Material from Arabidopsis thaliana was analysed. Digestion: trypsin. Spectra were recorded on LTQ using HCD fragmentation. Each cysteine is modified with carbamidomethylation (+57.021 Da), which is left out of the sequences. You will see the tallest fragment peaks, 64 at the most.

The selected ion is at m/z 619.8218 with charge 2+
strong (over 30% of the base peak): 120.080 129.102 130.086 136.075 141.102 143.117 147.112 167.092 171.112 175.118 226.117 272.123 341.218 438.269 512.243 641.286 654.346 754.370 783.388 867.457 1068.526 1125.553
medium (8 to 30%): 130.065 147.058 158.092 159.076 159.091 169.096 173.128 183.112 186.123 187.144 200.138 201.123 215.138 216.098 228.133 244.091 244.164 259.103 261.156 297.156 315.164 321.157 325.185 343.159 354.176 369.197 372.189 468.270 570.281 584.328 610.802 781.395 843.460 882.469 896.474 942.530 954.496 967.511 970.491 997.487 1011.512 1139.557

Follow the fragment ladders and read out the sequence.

A neutral mass of 1237.629 Da follows from the precursor at m/z 619.8218 with charge 2+.

Reading the y ions from the C-terminus, with water plus a proton (19.018) as the start:
y1 175.118: +156.100 = R
y 512.243: +337.125 = an unresolved gap
y 641.286: +129.043 = E
y 754.370: +113.084 = L/I
y 867.457: +113.087 = L/I
y 954.496: +87.039 = S
y 1011.512: +57.016 = G
y 1068.526: +57.014 = G
y 1125.553: +57.027 = G
From: last y ion; to: whole peptide (MH+); difference: 113.08 = L/I

From the N-terminus, the b series, with one proton (1.007) as its origin:
b2 171.112: +170.105 = a gap that may be A + V, or G + L/I (this step gives no order)
b3 228.133: +57.021 = G
b5 372.189: +144.056 = a gap that may be G + S (this step gives no order)

What the steps support is LGGGSLLE<gap 337.125>R; they leave the rest open. L stands for leucine or isoleucine, which have the same mass.

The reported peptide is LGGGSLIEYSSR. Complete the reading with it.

Gap 337.125 -> YSS (337.127)
The peptide's calculated mass is 1237.630 Da.

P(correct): 99%
Fragment assignments:
mz,ion
136.075,immonium Y
143.117,a(2)
158.092,y(1)-NH3
171.112,b(2)
175.118,y(1)
200.138,a(3)
228.133,b(3)
259.103,int GGGS
315.164,int GGSL
354.176,b(5)-H2O
372.189,b(5)
512.243,y(4)
641.286,y(5)
754.370,y(6)
867.457,y(7)
954.496,y(8)
1011.512,y(9)
1068.526,y(10)
1125.553,y(11)